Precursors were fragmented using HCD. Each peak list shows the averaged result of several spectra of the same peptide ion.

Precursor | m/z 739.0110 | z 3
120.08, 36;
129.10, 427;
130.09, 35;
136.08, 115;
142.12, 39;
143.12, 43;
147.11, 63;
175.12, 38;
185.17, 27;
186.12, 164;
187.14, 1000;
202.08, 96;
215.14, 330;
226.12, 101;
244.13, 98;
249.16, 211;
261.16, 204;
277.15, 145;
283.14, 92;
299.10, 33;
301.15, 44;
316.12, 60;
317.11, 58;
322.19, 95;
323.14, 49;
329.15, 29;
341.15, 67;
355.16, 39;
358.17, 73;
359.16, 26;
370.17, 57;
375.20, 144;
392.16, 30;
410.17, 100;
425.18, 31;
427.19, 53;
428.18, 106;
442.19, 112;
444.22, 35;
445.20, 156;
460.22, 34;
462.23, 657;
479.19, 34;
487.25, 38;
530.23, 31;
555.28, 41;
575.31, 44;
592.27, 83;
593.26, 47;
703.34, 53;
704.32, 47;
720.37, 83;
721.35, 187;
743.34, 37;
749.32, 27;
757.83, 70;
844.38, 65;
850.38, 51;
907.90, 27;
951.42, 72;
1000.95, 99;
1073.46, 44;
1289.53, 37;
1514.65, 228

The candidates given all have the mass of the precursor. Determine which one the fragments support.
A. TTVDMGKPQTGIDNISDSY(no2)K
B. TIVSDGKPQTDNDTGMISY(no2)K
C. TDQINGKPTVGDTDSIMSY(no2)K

Best fit: B
b and y ions matched to peaks: 3 for A, 15 for B and 3 for C.

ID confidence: near certain, 99%
Fragment ions: 129.10 y1-H2O | 130.09 y1-NH3 | 136.08 imm(Y) | 147.11 y1 | 187.14 a2 | 215.14 b2 | 301.15 internal DGK | 355.16 y2 | 359.16 internal VSDG | 442.19 y3 | 555.28 y4 | 743.34 y6 | 749.32 y13-NH3²⁺ | 757.83 y13²⁺ | 844.38 y7 | 850.38 y15²⁺ | 907.90 y16²⁺ | 951.42 y17²⁺ | 1000.95 y18²⁺ | 1073.46 y9 | 1289.53 y11 | 1514.65 y13